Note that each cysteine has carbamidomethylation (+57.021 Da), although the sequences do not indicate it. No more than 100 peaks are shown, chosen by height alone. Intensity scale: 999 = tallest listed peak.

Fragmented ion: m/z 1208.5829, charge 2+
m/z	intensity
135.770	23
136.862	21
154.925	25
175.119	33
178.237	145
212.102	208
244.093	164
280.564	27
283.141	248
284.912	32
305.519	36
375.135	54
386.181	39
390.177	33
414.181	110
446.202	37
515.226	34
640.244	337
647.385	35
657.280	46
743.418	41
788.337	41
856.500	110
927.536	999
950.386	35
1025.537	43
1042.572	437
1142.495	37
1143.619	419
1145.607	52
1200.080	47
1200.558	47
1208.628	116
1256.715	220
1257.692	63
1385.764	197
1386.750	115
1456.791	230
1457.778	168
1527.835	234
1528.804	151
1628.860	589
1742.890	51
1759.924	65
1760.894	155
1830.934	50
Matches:
- QDMPNAMTAAELTN[Deamidated]ALNLNNLR, 0.99
Mods: deamidation on N14; Elemental formula: C99H166N30O36S2; Calculated monoisotopic mass: 2415.1522 Da; Backbone bonds with an ion: 15 of 21; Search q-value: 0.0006; Stretches of unproven order: Q1-D2, P4-N5, N17-L21
Fragment ions: 175.119 (y1), 212.102 (int PN), 244.093 (b2), 283.141 (int PNA), 375.135 (b3), 414.181 (int MPNA), 640.244 (b6-NH3), 657.280 (b6), 743.418 (y6), 856.500 (y7), 927.536 (y8), 1025.537 (y9-NH3), 1042.572 (y9), 1143.619 (y10), 1200.080 (prec-NH3++), 1256.715 (y11), 1385.764 (y12), 1456.791 (y13), 1527.835 (y14), 1628.860 (y15), 1742.890 (y16-NH3), 1759.924 (y16), 1830.934 (y17)

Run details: Species listed for the study: Spodoptera frugiperda and Trichoplusia ni. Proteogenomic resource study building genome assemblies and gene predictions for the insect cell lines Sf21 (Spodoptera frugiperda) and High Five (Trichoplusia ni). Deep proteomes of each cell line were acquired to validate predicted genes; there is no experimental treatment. Experimental condition: strain: High Five; material: cells; extract: tryptic peptides, high pH reversed-phase prefractionated; method: MaxQuant Andromeda peak list, HCD FTMS. Digest: trypsin. These are deconvoluted peaks, so an ion of higher charge, the precursor included, can appear at its 1+ m/z.